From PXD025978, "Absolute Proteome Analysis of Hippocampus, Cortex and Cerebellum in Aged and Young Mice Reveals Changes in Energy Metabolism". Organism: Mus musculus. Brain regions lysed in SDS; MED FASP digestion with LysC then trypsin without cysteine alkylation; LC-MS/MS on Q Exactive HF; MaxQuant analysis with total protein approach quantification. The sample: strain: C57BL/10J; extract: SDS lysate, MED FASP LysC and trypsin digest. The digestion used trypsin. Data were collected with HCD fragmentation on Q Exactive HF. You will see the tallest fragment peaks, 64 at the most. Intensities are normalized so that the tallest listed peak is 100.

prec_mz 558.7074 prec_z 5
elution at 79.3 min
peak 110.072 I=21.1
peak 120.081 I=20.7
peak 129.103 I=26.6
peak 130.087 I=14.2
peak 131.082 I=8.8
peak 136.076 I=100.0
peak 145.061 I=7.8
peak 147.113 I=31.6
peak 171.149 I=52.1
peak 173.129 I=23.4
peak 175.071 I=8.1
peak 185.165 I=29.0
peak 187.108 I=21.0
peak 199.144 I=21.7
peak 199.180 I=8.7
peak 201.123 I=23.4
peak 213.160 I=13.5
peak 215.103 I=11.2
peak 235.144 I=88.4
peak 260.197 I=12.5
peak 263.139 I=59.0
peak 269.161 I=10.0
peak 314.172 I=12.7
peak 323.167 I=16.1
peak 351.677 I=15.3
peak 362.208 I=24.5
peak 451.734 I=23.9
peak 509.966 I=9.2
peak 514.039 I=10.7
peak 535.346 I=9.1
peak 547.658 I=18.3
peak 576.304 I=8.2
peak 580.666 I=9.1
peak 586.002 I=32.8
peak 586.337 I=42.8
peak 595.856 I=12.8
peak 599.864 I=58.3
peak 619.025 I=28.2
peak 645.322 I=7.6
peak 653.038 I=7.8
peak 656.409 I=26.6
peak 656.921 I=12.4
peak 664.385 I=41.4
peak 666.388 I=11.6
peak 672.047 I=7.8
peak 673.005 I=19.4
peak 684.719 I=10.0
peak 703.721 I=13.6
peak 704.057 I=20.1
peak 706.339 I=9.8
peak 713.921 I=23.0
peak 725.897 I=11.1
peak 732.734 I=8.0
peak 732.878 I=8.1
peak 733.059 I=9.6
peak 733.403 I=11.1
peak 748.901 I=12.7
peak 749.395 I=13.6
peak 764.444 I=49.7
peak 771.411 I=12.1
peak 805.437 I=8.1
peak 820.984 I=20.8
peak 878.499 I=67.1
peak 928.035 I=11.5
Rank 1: YVVVDSGGGTVDLTVHQIRLPEGHLK
Estimated confidence: 0.99
Modifications: none
Elemental formula: C124H201N35O38
Calculated monoisotopic mass: 2788.4872 Da
Bonds covered: 13 of 25
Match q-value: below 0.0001
Source protein: Heat shock 70 kDa protein 12A (Hspa12a, Q8K0U4)
Position in protein: 311-336
Species: Mus musculus
Measured neutral mass: 2788.501 Da
Order not fixed by the main ion series: Y1-V2, V4-D5, S6-T10, Q17-L20, P21-H24
Annotation:
110.072,immonium H
129.103,y1-H2O+
130.087,y1-NH3+
136.076,immonium Y
145.061,internal-SG
147.113,y1+
171.149,internal-VV-CO
173.129,internal-TV-CO
187.108,internal-VD-CO
199.144,internal-VV
201.123,internal-TV
215.103,internal-VD
235.144,a2+
260.197,y2+
263.139,b2+
314.172,internal-VVD
362.208,b3+
509.966,y13+++
547.658,y14+++
576.304,b5+
586.002,y15+++
586.337,y15+++ isotope
595.856,y10++
619.025,y16+++
645.322,b6-H2O+
664.385,y11++
704.057,b20+++
713.921,y12++
764.444,y13++
820.984,y14++
878.499,y15++
928.035,y16++